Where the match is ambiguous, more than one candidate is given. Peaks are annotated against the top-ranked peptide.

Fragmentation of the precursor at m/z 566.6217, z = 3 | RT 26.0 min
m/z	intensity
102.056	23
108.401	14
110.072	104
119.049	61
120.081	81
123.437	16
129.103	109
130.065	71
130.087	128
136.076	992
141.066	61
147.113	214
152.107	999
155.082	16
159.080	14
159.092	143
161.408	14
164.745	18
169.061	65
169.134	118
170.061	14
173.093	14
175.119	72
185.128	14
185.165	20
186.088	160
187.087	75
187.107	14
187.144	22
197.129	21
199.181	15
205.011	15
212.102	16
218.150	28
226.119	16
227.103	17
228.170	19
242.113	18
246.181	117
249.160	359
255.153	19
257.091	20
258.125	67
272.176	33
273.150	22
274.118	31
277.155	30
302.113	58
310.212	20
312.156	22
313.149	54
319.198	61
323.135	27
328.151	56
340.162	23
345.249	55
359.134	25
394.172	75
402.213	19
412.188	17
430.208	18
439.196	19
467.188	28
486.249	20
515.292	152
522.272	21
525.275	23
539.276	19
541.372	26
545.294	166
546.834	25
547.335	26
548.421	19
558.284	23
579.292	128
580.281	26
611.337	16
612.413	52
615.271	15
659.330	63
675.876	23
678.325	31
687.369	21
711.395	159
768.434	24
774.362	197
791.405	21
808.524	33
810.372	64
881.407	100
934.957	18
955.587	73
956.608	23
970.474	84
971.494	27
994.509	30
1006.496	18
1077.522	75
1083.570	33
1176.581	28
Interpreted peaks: y1 +K (147.11), y2 +A (218.15), y3 +T (319.20), y5 +PE (545.29), y5^2 (273.15), y6 +N (659.33), y7 +D (774.36), y8 +K[Crotonyl] (970.47), y9 +L (1083.57), b2 +AN (186.09), y1-H2O (129.10), y1-NH3 (130.09), b2-NH3 (169.06), b4-H2O (340.16), b5-NH3 (412.19), internal PET (328.15), internal ATAW (430.21), E immonium (102.06), W immonium (159.09)
Peptide candidates:
  ANATAWLK[Crotonyl]DNPETAK (high)
PTMs: crotonylation on K8; Monoisotopic mass: 1696.8420 Da; Precursor error: +0.7 ppm; Share of listed intensity explained: 23%; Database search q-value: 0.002; From protein: Protein RecA (recA, P0A7G8); Location: 304-318; Organism: Escherichia coli; Neutral mass: 1696.843 Da

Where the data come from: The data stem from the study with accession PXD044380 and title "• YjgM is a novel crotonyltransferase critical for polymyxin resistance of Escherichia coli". This sample is of Escherichia coli origin. Experimental condition: material: whole-cell protein; genotype: wild type; extract: crotonyl-lysine peptide enrichment. Digest: trypsin. The measurements used Q Exactive as the mass spectrometer and HCD for fragmentation.